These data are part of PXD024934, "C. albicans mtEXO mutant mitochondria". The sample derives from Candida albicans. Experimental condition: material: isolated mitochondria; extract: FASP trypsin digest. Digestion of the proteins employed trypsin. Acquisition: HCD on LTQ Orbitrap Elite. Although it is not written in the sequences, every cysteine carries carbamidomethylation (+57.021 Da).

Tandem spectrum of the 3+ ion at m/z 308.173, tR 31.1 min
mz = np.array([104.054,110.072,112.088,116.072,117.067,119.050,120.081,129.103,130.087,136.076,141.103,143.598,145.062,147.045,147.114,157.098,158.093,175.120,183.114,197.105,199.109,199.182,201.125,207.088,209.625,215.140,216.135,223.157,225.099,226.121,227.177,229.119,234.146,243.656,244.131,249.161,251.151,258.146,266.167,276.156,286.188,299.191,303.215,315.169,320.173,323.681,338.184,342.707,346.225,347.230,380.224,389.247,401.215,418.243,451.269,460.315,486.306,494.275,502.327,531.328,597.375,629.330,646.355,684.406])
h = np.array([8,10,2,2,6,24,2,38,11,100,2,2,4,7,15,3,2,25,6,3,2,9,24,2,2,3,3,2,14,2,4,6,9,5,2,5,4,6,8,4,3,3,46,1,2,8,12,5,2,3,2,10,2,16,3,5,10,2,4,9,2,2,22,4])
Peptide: YIDLDKR
Confidence: 99%
PTMs: none; Monoisotopic mass: 921.4920 Da; Matched intensity: 52%; Protein match: F1F0 ATP synthase subunit i (ATP18, A0A1D8PG50); Observed mass: 921.497 Da; Residues whose order the peaks leave open: none
Identified fragments: [(175.120, "y1"), (303.215, "y2"), (418.243, "y3"), (209.625, "y3²⁺"), (531.328, "y4"), (266.167, "y4²⁺"), (646.355, "y5"), (323.681, "y5²⁺"), (380.224, "y6²⁺"), (158.093, "y1-NH3"), (286.188, "y2-NH3"), (143.598, "y2-NH3²⁺"), (401.215, "y3-NH3"), (629.330, "y5-NH3"), (315.169, "y5-NH3²⁺"), (249.161, "a2"), (201.125, "ID-CO internal"), (216.135, "DK-CO internal"), (229.119, "ID internal"), (244.131, "DK internal"), (112.088, "imm. R-NH3"), (136.076, "imm. Y")]